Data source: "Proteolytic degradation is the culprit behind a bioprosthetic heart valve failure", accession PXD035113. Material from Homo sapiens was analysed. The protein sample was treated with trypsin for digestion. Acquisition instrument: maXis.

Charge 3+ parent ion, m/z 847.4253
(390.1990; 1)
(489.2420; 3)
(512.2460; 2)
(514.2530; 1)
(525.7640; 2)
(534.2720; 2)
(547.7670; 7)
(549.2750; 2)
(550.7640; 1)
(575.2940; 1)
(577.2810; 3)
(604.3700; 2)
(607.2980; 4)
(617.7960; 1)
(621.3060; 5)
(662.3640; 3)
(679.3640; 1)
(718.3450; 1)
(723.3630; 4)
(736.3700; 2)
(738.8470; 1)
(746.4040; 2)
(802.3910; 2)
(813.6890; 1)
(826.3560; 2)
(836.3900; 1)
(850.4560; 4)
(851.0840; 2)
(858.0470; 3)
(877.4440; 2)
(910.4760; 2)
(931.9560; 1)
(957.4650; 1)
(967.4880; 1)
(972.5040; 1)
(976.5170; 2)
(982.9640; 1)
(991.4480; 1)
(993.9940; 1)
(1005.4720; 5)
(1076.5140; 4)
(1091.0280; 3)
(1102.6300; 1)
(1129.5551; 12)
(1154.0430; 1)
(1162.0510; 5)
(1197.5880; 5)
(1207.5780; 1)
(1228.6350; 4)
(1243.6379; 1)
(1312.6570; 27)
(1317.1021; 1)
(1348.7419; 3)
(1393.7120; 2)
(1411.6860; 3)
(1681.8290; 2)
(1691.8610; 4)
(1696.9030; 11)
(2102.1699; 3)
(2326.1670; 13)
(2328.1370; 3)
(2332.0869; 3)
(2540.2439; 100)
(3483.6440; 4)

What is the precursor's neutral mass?
The neutral mass is 2539.254 Da, from (m/z − 1.00728) × 3.

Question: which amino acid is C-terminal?
Lysine, symbol K.

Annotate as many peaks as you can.
390.1990	y4
723.3630	y7 +FSV
1129.5551	y10 +YDK
1228.6350	y11 +V
2326.1670	y21
736.3700	b6
512.2460	b9^2+ +GET
547.7670	b10^2+ +A
621.3060	b11^2+ +F
1411.6860	b13 +AV
982.9640	b17^2+
1162.0510	b21^2+
1197.5880	b22^2+ +A
1005.4720	b9-18
1076.5140	b10-18
1393.7120	b13-18
836.3900	b15-18^2+
2540.2439	parent

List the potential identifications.
VDLRDHGETAFAVYDKFSVGDAK (90%)

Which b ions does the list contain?
b6, b9, b10, b11, b13, b17, b21 and b22.